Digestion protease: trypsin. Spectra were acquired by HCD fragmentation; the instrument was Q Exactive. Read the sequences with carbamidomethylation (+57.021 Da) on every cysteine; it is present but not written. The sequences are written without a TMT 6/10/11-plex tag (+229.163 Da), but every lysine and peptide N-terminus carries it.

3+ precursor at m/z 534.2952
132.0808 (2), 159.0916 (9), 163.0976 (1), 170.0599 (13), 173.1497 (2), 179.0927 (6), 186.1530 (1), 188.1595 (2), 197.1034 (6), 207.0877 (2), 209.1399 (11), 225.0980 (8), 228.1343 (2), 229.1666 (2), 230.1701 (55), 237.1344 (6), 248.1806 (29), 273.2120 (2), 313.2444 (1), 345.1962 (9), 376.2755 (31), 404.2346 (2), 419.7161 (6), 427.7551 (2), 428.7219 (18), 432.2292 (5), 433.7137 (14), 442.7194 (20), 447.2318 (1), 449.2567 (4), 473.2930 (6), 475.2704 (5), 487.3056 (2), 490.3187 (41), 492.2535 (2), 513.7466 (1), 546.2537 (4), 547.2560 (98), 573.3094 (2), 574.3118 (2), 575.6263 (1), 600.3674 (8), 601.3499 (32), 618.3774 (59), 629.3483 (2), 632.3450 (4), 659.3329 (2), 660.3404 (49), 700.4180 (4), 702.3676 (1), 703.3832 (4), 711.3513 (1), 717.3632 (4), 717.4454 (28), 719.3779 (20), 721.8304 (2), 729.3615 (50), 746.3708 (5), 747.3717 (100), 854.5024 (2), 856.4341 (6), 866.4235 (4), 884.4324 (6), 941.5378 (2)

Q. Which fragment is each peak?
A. y1 = 376.2755, y2 = 490.3187, y3 = 618.3774, y4 = 717.4454, y5 = 854.5024, y5²⁺ = 427.7551, y6 = 941.5378, b1 = 345.1962, b2 = 432.2292, b3 = 547.2560, b4 = 660.3404, b5 = 747.3717, b6 = 884.4324, b6²⁺ = 442.7194, b7²⁺ = 492.2535, y2-NH3 = 473.2930, y3-H2O = 600.3674, y3-NH3 = 601.3499, y4-NH3 = 700.4180, b5-H2O = 729.3615, b6-H2O = 866.4235, b6-H2O²⁺ = 433.7137, a2 = 404.2346, a4 = 632.3450, a5 = 719.3779, a6 = 856.4341, internal-SH-CO = 197.1034, internal-SH-H2O = 207.0877, internal-HV-CO = 209.1399, internal-SH = 225.0980, internal-VQ = 228.1343, internal-HV = 237.1344, tag ion = 230.1701

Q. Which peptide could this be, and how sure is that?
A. {"DSDLSHVQNK": "99%"}

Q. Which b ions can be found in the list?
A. b1, b2, b3, b4, b5, b6 and b7.

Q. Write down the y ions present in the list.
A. y1, y2, y3, y4, y5 and y6.

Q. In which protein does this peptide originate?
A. Heterogeneous nuclear ribonucleoprotein Q (SYNCRIP, O60506), residues 82 to 91.